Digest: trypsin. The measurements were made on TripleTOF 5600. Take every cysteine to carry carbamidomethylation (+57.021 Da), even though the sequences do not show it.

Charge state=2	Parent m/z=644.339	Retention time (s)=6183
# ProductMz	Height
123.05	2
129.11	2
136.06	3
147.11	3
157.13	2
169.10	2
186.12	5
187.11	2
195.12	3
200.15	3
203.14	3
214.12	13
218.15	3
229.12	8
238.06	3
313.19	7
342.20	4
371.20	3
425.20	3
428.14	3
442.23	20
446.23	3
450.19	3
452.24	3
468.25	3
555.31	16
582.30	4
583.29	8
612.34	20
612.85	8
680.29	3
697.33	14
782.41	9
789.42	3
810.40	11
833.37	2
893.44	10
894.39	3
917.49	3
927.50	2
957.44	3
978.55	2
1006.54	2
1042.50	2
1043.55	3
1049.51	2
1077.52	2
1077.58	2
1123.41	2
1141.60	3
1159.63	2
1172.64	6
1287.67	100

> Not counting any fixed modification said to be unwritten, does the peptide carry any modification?
Reportable modification: yes; oxidation on M8.

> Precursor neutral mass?
From (m/z − 1.00728) × 2 we get 1286.663 Da.

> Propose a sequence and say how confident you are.
DVRPDNIM(ox)IAK
P(correct): 0.99

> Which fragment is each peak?
y1 (147.11) | y2 (218.15) | y8 (917.49) | y10 (1172.64) | b3 (371.20) | b4 (468.25) | b5 (583.29) | b6 (697.33) | b7 (810.40) | b8 (957.44) | b6-NH3 (680.29) | b8-CH4SO (893.44) | a2 (187.11) | a7 (782.41) | parent-CH4SO++ (612.34) | parent (1287.67) | immonium R (129.11)

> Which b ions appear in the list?
b3, b4, b5, b6, b7 and b8.

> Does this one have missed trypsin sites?
Zero missed sites.

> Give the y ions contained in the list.
y1, y2, y8 and y10.